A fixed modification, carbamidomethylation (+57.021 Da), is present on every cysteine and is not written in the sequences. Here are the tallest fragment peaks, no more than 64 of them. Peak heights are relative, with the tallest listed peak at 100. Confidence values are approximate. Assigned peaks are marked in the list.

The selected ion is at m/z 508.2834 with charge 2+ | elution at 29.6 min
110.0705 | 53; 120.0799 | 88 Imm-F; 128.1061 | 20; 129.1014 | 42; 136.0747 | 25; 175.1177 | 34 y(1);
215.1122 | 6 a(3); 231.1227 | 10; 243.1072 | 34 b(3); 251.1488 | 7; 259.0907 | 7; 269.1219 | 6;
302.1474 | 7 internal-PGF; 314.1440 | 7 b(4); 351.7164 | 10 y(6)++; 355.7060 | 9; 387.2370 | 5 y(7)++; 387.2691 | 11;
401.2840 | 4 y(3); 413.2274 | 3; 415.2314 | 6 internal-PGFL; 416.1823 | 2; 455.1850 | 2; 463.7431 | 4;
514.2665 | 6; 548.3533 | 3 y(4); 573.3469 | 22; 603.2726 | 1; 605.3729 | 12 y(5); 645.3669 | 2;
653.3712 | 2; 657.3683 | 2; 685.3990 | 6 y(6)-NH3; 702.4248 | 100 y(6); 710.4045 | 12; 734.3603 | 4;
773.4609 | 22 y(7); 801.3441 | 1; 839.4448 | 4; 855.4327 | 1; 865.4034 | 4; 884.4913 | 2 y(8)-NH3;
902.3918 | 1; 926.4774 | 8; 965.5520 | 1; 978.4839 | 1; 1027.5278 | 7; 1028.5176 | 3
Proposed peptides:
1. GGQAPGFLLR, probability 99%
Chemical formula: C46H74N14O12
Precursor error: -8.7 ppm
Matched intensity: 55%
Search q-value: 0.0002
Taxon: Homo sapiens
Neutral mass: 1014.552 Da
Residues the ladder does not order: G1-Q3

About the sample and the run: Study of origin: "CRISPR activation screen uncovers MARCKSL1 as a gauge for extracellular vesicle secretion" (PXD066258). Taxonomy: Homo sapiens. TurboID streptavidin pull-down gel bands; reduction, alkylation, in-gel trypsin digestion. Enzymatic digestion was performed using trypsin. Precursors were fragmented using HCD.